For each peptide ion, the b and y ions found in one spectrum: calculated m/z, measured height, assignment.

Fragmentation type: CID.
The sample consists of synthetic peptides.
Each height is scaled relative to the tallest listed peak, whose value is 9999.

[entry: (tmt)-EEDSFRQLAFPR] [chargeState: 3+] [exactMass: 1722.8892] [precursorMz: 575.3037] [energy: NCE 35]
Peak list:
272.172	200 y2
359.213	300 b1
419.240	400 y3
444.264	1000 y7^2
488.255	600 b2
490.277	800 y4
497.246	1000 b6^2
517.798	200 y8^2
561.275	9999 b7^2
603.361	5097 y5
617.817	300 b8^2
618.828	800 y10^2
653.335	800 b9^2
683.349	400 y11^2
690.314	600 b4
726.870	2400 b10^2
731.420	800 y6
775.396	700 b11^2
837.383	300 b5
887.521	200 y7

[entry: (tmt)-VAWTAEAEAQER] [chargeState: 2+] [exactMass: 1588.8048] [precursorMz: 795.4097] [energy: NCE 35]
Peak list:
304.162	100 y2
329.239	3300 b1
400.276	3501 b2
432.220	200 y3
503.257	4899 y4
586.355	2700 b3
632.300	900 y5
687.403	2600 b4
703.337	5097 y6
758.440	2099 b5
832.380	1400 y7
887.482	5297 b6
903.417	3501 y8
958.520	2400 b7
1004.464	6401 y9
1087.562	5400 b8
1158.599	1800 b9
1190.544	5898 y10
1261.581	9999 y11
1286.658	900 b10
1415.700	1800 b11

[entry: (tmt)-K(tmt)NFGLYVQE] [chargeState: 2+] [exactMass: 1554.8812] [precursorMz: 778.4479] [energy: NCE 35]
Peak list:
276.119	200 y2
375.187	100 y3
453.284	800 b4^2
509.826	1700 b5^2
538.251	100 y4
587.428	400 b1
591.358	9599 b6^2
640.892	8100 b7^2
701.471	400 b2
704.921	9999 b8^2
848.539	300 b3
905.561	400 b4
1018.645	1100 b5
1181.708	1200 b6
1280.777	1300 b7

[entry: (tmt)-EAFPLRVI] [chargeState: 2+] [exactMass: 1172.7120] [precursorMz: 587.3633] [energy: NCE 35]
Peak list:
231.170	300 y2
359.213	1800 b1
387.271	300 y3
430.250	1700 b2
472.282	9999 b6^2
500.355	300 y4
521.816	1899 b7^2
577.318	5898 b3
597.408	1700 y5
674.371	200 b4
744.477	1700 y6
787.455	1999 b5
815.514	3701 y7
943.556	100 b6

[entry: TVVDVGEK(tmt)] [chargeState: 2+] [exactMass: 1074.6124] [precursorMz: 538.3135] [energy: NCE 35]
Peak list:
201.123	800 b2
300.192	900 b3
331.208	600 y4^2
376.276	5297 y1
388.721	400 y5^2
415.219	1500 b4
438.255	4299 y6^2
505.318	4299 y2
514.287	5097 b5
562.340	9999 y3
571.309	900 b6
661.408	1800 y4
700.351	1800 b7
776.435	2300 y5
875.504	2099 y6

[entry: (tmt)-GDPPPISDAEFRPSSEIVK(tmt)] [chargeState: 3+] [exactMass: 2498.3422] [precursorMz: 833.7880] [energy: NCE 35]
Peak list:
287.192	200 b1
376.276	300 y1
402.219	3000 b2
402.755	400 y5^2
475.344	100 y2
588.428	200 y3
646.382	1000 y9^2
746.422	1600 y11^2
756.388	200 b12^2
803.936	300 y12^2
804.503	100 y5
806.461	200 b6
952.520	500 y15^2
956.468	200 b16^2
988.588	400 y7
1001.046	300 y16^2
1008.520	500 b8
1049.573	9999 y17^2
1062.544	300 b18^2
1208.600	200 b10
1291.757	100 y9
1491.837	100 y11
1511.769	200 b12

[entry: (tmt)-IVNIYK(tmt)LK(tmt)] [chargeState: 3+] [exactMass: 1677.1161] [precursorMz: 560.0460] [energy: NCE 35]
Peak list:
188.642	244 y1^2
343.254	2439 b1
376.276	2195 y1
423.812	975 y3^2
442.323	1463 b2
489.360	1950 y2
505.344	2439 y4^2
595.389	3415 b6^2
618.908	4145 y6^2
651.931	1219 b7^2
668.442	9999 y7^2
669.450	2683 b4
832.513	488 b5
846.618	732 y3
1009.681	488 y4

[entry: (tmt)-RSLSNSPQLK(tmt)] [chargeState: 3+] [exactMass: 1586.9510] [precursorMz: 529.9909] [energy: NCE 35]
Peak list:
193.639	300 b1^2
237.155	300 b2^2
293.697	300 b3^2
309.213	200 y3^2
337.213	400 b4^2
357.739	5200 y4^2
376.276	8598 y1
386.271	600 b1
394.235	3300 b5^2
401.255	700 y5^2
437.751	5698 b6^2
458.277	400 y6^2
473.303	700 b2
486.277	2500 b7^2
489.360	9999 y2
501.793	500 y7^2
550.307	8100 b8^2
558.335	600 y8^2
586.387	500 b3
601.851	300 y9^2
606.849	2800 b9^2
617.418	3798 y3
673.419	500 b4
714.471	7299 y4
787.462	1500 b5
801.503	800 y5
874.494	2199 b6
915.546	200 y6
1002.578	100 y7
1099.606	300 b8
1115.662	100 y8
1212.690	100 b9

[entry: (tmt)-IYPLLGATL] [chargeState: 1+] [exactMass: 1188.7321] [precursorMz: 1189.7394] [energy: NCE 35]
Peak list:
343.254	800 b1
474.292	300 y5
506.318	5400 b2
587.376	200 y6
603.370	700 b3
684.429	2800 y7
716.454	6298 b4
829.539	9701 b5
847.492	4099 y8
886.560	5000 b6
957.597	9999 b7
1058.645	7499 b8

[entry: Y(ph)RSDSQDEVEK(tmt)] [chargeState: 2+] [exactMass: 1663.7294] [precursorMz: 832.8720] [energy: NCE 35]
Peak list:
345.118	300 b5^2
376.276	3899 y1
400.138	900 b2
424.732	200 y5^2
466.661	200 b7^2
487.170	1500 b3
488.761	600 y6^2
505.318	3100 y2
531.182	300 b8^2
532.277	400 y7^2
580.716	400 b9^2
589.791	800 y8^2
602.197	9999 b4
604.387	3000 y3
633.307	200 y9^2
645.238	800 b10^2
689.229	400 b5
711.357	400 y10^2
733.429	9701 y4
817.288	2600 b6
848.456	1400 y5
932.315	9799 b7
976.515	800 y6
1061.357	1999 b8
1063.547	8798 y7
1160.426	1600 b9
1178.574	900 y8
1265.606	1200 y9
1289.468	2800 b10

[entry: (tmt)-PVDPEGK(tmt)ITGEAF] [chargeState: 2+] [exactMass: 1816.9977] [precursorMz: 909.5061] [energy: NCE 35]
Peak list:
426.291	500 b2
541.318	8197 b3
591.350	400 b7^2
647.892	600 b8^2
698.416	500 b9^2
726.927	400 b10^2
767.414	600 b5
791.448	2500 b11^2
826.967	1700 b12^2
1051.599	1100 y8
1277.694	9999 y10
1392.721	400 y11

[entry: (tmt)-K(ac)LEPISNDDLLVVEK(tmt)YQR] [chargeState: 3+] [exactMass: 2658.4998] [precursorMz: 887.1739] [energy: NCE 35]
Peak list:
303.178	300 y2
370.231	400 b4^2
400.276	2199 b1
412.253	2199 y4^2
466.241	400 y3
513.360	1899 b2
526.309	1100 y6^2
527.311	300 b7^2
575.843	400 y7^2
584.824	400 b8^2
632.385	900 y8^2
642.402	9101 b3
688.927	9999 y9^2
698.880	600 b10^2
739.455	200 b4
746.440	5497 y10^2
755.422	900 b11^2
803.954	600 y11^2
804.956	1300 b12^2
823.499	2400 y4
852.539	4699 b5
854.490	1899 b13^2
860.975	1300 y12^2
904.491	1600 y13^2
919.011	600 b14^2
939.571	900 b6
952.541	2300 y5
961.033	900 y14^2
1009.560	7299 y15^2
1051.610	3000 y6
1053.614	1300 b7
1074.081	1300 y16^2
1097.640	1800 b15^2
1130.623	4499 y17^2
1150.678	2900 y7
1168.641	1700 b8
1179.172	400 b16^2
1243.201	3200 b17^2
1263.762	1000 y8
1283.668	4299 b9
1376.846	500 y9
1396.752	500 b10
1491.873	600 y10
1509.836	300 b11
1606.900	200 y11
1608.905	600 b12
1807.975	100 y13
1837.016	300 b14